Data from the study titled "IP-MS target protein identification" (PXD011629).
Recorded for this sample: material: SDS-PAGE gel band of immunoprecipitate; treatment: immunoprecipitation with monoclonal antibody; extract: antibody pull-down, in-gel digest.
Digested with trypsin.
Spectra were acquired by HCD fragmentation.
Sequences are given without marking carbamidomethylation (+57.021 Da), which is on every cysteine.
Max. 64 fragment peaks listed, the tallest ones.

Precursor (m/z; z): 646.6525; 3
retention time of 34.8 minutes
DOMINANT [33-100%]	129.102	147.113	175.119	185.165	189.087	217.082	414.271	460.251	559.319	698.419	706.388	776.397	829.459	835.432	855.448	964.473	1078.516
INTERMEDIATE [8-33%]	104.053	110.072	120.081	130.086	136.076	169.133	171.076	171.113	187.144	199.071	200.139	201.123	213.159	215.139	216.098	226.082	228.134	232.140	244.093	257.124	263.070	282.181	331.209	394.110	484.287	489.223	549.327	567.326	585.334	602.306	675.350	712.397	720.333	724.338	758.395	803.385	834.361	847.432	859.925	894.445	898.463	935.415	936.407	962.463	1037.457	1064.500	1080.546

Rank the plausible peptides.
KGQAVTLMM(ox)DATNM(ox)PAVK
Assignment confidence: high, 98%
Other possibilities: none

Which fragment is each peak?
b7 698.419
b8 829.459
y4 414.271
y1-H2O 129.102
y7 776.397
y1 147.113
y7-CH4SO 712.397
b6 585.334
y8 847.432
M immonium 104.053
y9 962.463
b5 484.287
y1-NH3 130.086
y9-CH4SO 898.463
y6 675.350
b6-H2O 567.326
GQA internal 257.124
MM(ox)D internal 394.110

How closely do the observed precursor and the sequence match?
Since the calculated m/z is 646.6546, the error works out to -3.3 ppm.

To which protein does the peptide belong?
Squalene synthase (FDFT1, P37268, Homo sapiens), residues 318 to 335.

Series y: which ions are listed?
y1, y4, y6, y7, y8 and y9.

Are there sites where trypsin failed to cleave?
1 in total, after K1.